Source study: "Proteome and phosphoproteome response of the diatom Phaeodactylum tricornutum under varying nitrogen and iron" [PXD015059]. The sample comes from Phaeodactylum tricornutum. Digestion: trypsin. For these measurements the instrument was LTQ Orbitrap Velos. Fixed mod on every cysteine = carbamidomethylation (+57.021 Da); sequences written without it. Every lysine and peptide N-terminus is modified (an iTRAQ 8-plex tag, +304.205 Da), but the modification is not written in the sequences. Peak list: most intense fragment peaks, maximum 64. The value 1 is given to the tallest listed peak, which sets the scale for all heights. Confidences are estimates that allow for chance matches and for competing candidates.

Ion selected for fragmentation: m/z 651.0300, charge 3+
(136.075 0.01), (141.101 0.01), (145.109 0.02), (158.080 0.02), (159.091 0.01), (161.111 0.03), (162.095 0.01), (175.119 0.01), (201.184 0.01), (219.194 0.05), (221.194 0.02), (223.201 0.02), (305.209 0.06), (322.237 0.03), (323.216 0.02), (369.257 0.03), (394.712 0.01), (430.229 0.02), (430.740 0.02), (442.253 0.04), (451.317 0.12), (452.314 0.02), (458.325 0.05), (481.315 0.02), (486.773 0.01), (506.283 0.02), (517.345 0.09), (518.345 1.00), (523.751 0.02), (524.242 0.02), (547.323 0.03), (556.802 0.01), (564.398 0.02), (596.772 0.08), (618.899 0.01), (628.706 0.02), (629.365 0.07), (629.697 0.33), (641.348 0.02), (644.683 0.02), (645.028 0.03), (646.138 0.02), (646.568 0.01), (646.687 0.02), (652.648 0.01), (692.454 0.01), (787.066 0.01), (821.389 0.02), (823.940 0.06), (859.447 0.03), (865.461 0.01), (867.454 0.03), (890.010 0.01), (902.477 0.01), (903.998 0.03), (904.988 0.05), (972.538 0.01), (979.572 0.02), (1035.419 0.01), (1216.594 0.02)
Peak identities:
mz,ion
451.317,y1+
564.398,y2+
692.454,y3+
979.572,y6+
506.283,b2+
859.447,b7+
972.538,b8+
645.028,p-H2O+++
305.209,intact tag
Matches:
1. SNPGGAAISAEQLK, probability 90%
Modifications: only the fixed ones; Monoisotopic mass: 1950.0996 Da; Backbone bonds with an ion: 6 of 13; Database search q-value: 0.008; From protein: Splicing factor subunit (PTTT1_LOCUS43370, A0A8J9X733); Taxon: Phaeodactylum tricornutum